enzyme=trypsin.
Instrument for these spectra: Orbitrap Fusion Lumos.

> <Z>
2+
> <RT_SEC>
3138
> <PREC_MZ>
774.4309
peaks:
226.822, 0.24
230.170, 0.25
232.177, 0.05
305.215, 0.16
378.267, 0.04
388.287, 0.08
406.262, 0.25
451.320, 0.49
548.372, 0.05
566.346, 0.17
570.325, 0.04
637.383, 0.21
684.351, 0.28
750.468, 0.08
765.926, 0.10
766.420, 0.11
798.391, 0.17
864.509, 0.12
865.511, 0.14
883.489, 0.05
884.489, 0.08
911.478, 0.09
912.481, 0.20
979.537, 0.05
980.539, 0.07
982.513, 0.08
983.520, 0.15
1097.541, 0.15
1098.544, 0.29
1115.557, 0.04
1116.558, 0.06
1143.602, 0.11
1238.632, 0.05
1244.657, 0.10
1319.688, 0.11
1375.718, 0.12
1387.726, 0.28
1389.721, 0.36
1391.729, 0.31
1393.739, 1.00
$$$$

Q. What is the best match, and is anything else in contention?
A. [+304.2071]-TYDNLADK[+304.2071]
Confidence: high
Competing matches: none

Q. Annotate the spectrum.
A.
ion	m/z
y1	451.32
y2	566.35
y3	637.38
y4	750.47
y5	864.51
y6	979.54
b1	406.26
b3	684.35
b4	798.39
b5	911.48
b6	982.51
b7	1097.54
a1	378.27
a5	883.49
cleaved tag	305.22